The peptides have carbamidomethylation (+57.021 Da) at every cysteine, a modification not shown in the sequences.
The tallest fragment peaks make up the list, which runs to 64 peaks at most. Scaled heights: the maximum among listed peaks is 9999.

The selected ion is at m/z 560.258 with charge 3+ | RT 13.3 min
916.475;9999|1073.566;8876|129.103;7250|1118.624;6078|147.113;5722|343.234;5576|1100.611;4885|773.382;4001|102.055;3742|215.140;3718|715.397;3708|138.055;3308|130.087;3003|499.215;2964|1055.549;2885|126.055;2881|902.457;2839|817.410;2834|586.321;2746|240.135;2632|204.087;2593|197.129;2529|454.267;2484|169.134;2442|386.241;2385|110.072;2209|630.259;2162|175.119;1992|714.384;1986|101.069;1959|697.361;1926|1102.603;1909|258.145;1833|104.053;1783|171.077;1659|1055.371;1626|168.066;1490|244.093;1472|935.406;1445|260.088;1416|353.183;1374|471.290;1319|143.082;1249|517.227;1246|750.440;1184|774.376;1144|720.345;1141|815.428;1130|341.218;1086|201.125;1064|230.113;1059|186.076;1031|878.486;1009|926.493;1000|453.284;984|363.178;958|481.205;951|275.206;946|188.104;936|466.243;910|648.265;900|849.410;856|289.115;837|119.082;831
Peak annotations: 147.113 = y1+ +K, 343.234 = y3+ +PV, 471.290 = y4+ +Q, 586.321 = y5+ +D, 714.384 = y6+ +Q, 815.428 = y7+ +T, 902.457 = y8+ +S, 258.145 = b2+ +EK, 517.227 = b5+ +GSD, 648.265 = b6+ +M, 129.103 = y1-H2O+, 130.087 = y1-NH3+, 453.284 = y4-H2O+, 454.267 = y4-NH3+, 240.135 = b2-H2O+, 499.215 = b5-H2O+, 630.259 = b6-H2O+, 102.055 = a1+, 260.088 = internal GSD, 104.053 = M immonium
Ranking:
  EKGSDMESTQDQPVK (high)
Mods: none | Elemental formula: C67H111N19O29S | Calculated mass: 1677.7516 Da | Bonds covered: 10 of 14 | Protein: Glycylpeptide N-tetradecanoyltransferase 1 (Nmt1, O70310) | Order not shown by the fragments: E1-K2, G3-D5, P13-V14

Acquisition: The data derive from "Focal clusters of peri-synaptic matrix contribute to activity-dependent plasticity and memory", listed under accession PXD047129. The biological material was derived from Mus musculus. The protease here was trypsin. Acquisition instrument: Q Exactive HF.